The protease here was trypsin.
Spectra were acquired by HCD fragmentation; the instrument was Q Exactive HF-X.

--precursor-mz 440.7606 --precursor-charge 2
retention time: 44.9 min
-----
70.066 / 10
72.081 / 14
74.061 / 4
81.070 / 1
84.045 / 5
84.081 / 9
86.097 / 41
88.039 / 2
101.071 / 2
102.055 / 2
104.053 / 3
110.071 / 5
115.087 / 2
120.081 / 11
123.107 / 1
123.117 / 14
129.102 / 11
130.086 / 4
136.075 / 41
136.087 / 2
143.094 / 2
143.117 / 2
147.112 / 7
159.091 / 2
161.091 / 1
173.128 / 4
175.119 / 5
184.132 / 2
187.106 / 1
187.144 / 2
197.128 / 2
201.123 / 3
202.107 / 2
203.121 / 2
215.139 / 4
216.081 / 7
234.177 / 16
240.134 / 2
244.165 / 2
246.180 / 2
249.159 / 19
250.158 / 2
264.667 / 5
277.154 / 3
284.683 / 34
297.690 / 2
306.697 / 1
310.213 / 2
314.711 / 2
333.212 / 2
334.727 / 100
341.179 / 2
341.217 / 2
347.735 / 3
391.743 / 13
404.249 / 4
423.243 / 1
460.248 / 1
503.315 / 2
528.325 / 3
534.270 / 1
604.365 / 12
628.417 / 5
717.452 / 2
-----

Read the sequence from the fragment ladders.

The neutral mass calculated from the precursor m/z 440.7606 and charge 2+ is 879.507 Da.

y series, C-terminal end first, starting from the mass of water plus a proton (19.018):
y1 147.112: +128.094 = K
y2 246.180: +99.068 = V
y3 333.212: +87.032 = S
y4 404.249: +71.037 = A
y5 503.315: +99.066 = V
y6 604.365: +101.050 = T
y7 717.452: +113.087 = L/I
Final y -> MH+: 163.06 = Y

So the match is YLTVASVK, and its mass works out to 879.507 Da. The masses do not tell L from I, so that choice is not read from the ladders.

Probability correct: 99%
Identified fragments: immonium V = 72.081 | immonium T = 74.061 | immonium K-17 = 84.081 | immonium L/I = 86.097 | y1-18 = 129.102 | y1-17 = 130.086 | immonium Y = 136.075 | y1 = 147.112 | y2 = 246.180 | a2 = 249.159 | b2 = 277.154 | y3 = 333.212 | y4 = 404.249 | y5 = 503.315 | y6 = 604.365 | y7 = 717.452